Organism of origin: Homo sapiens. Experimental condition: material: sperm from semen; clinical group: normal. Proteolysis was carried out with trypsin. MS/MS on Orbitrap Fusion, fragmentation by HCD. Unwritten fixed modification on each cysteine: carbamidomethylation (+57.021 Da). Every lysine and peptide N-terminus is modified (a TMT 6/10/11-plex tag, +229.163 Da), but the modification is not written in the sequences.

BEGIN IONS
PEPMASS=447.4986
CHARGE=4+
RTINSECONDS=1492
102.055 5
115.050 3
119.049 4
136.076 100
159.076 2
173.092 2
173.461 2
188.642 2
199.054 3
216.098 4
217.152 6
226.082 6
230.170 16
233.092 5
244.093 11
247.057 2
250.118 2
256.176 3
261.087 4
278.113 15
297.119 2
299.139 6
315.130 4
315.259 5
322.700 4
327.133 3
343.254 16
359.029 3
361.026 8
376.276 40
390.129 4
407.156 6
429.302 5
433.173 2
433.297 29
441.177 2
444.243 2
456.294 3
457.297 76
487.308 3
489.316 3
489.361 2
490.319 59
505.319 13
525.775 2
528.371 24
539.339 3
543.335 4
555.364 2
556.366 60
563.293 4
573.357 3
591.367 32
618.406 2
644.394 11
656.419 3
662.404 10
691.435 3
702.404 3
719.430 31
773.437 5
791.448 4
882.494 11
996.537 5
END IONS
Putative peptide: INVYYNEATGGK - firm, 99%
Modified residues: only the fixed ones; Molecular formula: C75[13C]8H129N17[15N]2O24; Error: -0.8 ppm; Explained intensity: 89%; Species: Homo sapiens; Precursor neutral mass: 1785.965 Da
Peak assignments:
102.055: E immonium
115.050: internal GG
136.076: Y immonium
159.076: internal TG
173.092: internal AT
188.642: y1(2+)
216.098: internal TGG
217.152: y2(2+)
226.082: internal NE-H2O
230.170: cleaved tag
244.093: internal NE
250.118: internal YN-CO
278.113: internal YN
297.119: internal NEA-H2O
299.139: internal YY-CO
315.130: internal NEA
315.259: a1
322.700: y5-H2O(2+)
327.133: internal YY
343.254: b1
376.276: y1
407.156: internal YNE
429.302: a2
433.297: y2
441.177: internal YYN
444.243: y7-H2O(2+)
457.297: b2
490.319: y3
525.775: y8-H2O(2+)
528.371: a3
539.339: b3-NH3
556.366: b3
573.357: y4-H2O
591.367: y4
644.394: y5-H2O
662.404: y5
691.435: a4
702.404: b4-NH3
719.430: b4
773.437: y6-H2O
791.448: y6
882.494: b5
996.537: b6